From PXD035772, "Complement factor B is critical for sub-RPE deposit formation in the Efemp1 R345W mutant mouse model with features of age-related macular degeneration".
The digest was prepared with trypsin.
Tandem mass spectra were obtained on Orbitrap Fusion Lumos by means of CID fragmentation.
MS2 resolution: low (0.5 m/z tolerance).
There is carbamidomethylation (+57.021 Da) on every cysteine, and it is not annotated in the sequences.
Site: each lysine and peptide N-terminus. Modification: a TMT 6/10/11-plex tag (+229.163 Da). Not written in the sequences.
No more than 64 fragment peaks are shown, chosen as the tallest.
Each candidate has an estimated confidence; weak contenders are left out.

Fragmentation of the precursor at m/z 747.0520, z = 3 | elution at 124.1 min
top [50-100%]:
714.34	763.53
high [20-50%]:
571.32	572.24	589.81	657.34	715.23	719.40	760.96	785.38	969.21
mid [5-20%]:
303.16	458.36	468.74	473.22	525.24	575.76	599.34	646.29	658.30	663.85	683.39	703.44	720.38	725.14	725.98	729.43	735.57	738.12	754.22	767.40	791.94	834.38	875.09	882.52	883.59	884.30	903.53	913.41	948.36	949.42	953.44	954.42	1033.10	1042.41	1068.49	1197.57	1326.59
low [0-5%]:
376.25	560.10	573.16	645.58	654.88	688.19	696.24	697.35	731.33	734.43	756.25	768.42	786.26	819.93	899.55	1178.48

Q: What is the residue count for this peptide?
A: It contains 19 residues.

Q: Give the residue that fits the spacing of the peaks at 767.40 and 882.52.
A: The gap is 115.12, which matches aspartate (D), residue mass 115.03.

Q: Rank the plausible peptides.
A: EVLPVDADEEQAGPSGLQR
Probability: 0.99

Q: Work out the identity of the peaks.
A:
303.16: y2
473.22: y4
657.34: y6
714.34: y7
785.38: y8
913.41: y9
1042.41: y10
458.36: b2
571.32: b3
767.40: b5
882.52: b6
953.44: b7
1068.49: b8
1197.57: b9
599.34: b9++
1326.59: b10
663.85: b10++
763.53: b12++
791.94: b13++
884.30: b15++
969.21: b17++
1033.10: b18++
696.24: y7-H2O
654.88: b10-H2O++
875.09: b15-H2O++
903.53: b16-H2O++
658.30: y6 isotope
715.23: y7 isotope
883.59: b6 isotope
954.42: b7 isotope

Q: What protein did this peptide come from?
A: F-box only protein 38 (Fbxo38, Q8BMI0), residues 569 to 587.